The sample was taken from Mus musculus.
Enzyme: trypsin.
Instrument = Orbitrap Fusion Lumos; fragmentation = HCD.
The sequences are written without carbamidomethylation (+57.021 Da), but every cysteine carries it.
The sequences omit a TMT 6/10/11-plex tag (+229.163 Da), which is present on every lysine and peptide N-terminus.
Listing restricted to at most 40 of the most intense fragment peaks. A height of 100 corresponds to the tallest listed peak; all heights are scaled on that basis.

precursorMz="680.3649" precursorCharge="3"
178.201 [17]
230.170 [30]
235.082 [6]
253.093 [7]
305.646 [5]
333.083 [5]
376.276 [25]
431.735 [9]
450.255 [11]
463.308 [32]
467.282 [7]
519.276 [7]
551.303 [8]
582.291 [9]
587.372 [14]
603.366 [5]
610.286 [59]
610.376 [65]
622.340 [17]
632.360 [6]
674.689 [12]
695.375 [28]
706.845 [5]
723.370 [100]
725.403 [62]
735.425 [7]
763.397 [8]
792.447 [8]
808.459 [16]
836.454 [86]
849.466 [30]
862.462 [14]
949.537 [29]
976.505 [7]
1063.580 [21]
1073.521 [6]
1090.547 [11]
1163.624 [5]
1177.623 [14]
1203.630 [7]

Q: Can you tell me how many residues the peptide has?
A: The peptide has 13 residues.

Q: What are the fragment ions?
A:
376.28 y1
463.31 y2
610.38 y3
725.40 y4
862.46 y5
431.74 y5²⁺
976.51 y6
1090.55 y7
1203.63 y8
450.26 b2
610.29 b3
723.37 b4
836.45 b5
949.54 b6
1063.58 b7
1177.62 b8
1073.52 y7-NH3
706.85 b10-NH3²⁺
582.29 a3
695.38 a4
808.46 a5
674.69 precursor-NH3³⁺
253.09 internal HD
230.17 tag ion

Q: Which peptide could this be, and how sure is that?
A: GYCLIINNHDFSK
How sure: firm, 99%